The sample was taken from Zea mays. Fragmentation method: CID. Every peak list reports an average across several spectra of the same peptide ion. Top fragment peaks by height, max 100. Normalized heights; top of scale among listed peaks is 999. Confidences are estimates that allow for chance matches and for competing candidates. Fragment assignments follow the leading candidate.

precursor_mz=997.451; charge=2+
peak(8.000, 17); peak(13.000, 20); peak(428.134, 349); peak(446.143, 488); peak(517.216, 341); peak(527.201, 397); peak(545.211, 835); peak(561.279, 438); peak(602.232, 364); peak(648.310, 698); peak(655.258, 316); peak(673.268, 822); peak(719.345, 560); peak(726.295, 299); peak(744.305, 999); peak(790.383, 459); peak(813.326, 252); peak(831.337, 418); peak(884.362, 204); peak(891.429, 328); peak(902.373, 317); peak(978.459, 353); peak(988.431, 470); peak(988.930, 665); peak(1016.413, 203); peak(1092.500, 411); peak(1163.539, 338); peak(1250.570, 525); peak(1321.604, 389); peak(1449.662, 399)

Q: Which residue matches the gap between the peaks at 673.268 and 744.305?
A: Peak-to-peak difference 71.037; matches alanine (A), residue mass 71.037.

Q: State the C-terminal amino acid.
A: K, that is, lysine.

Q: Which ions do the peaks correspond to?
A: y5 (561.279), y6 (648.310), y7 (719.345), y8 (790.383), y9 (891.429), y10 (978.459), y11 (1092.500), y12 (1163.539), y13 (1250.570), y14 (1321.604), y16 (1449.662), b5 (446.143), b6 (545.211), b7 (602.232), b8 (673.268), b9 (744.305), b10 (831.337), b11 (902.373), b12 (1016.413), b5-H2O (428.134), b6-H2O (527.201), b8-H2O (655.258), b9-H2O (726.295), b10-H2O (813.326), b11-H2O (884.362), a6 (517.216), prec-H2O++ (988.431), prec-NH3++ (988.930)

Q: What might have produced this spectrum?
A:
#1 AGSDDVGAASANSTAASGEDLK | 99%

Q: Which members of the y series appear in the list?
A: y5, y6, y7, y8, y9, y10, y11, y12, y13, y14 and y16.

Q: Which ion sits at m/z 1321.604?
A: The peak at m/z 1321.604 belongs to y14, i.e. the last 14 residues (ASANSTAASGEDLK), charge 1+.